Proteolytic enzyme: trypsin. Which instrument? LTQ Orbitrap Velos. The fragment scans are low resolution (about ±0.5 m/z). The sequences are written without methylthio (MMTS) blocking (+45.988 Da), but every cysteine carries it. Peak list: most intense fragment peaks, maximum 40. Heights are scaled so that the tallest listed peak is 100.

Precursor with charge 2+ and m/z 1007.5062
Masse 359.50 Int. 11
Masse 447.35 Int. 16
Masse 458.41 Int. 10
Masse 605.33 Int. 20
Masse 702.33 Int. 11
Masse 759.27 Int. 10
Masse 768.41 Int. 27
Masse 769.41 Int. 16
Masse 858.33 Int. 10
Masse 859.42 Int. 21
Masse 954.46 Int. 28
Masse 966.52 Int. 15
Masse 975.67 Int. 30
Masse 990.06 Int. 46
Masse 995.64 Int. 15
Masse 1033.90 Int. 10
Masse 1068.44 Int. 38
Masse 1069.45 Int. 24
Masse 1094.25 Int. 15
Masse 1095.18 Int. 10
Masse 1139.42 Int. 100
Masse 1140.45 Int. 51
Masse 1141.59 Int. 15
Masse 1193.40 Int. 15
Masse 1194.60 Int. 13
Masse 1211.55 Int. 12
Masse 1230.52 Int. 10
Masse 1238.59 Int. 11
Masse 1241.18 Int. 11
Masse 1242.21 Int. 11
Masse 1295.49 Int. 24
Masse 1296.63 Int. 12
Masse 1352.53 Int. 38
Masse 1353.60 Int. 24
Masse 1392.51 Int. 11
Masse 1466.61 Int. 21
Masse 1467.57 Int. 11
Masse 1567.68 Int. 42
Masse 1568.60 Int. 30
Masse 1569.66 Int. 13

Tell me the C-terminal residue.
Arginine (R).

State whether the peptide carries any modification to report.
Yes. To report: oxidation on M1.

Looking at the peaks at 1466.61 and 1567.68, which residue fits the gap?
The peaks are 101.07 apart, matching threonine (T) with residue mass 101.05.

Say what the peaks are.
458.41,y4
605.33,y5 +F
768.41,y6 +Y
954.46,y7 +W
1068.44,y8 +N
1139.42,y9 +A
1238.59,y10 +V
1295.49,y11 +G
1352.53,y12 +G
1466.61,y13 +N
1567.68,y14 +T
447.35,b3 +M[Oxidation]WI
702.33,b6-NH3
759.27,b7-NH3
858.33,b8-NH3
1392.51,b12-NH3
769.41,y6 isotope
1069.45,y8 isotope
1140.45,y9 isotope
1296.63,y11 isotope
1353.60,y12 isotope
1467.57,y13 isotope
1568.60,y14 isotope

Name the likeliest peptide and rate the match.
M[Oxidation]WITNGGVANWYFVLAR
Reliability: very strong, 99%

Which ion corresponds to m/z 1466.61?
The m/z 1466.61 peak is y13, meaning the last 13 residues (NGGVANWYFVLAR), charge 1+.

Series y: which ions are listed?
y4, y5, y6, y7, y8, y9, y10, y11, y12, y13 and y14.

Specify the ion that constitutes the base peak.
You are looking at y9 at m/z 1139.42, which corresponds to the last 9 residues (ANWYFVLAR), charge 1+.

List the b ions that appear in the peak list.
b3.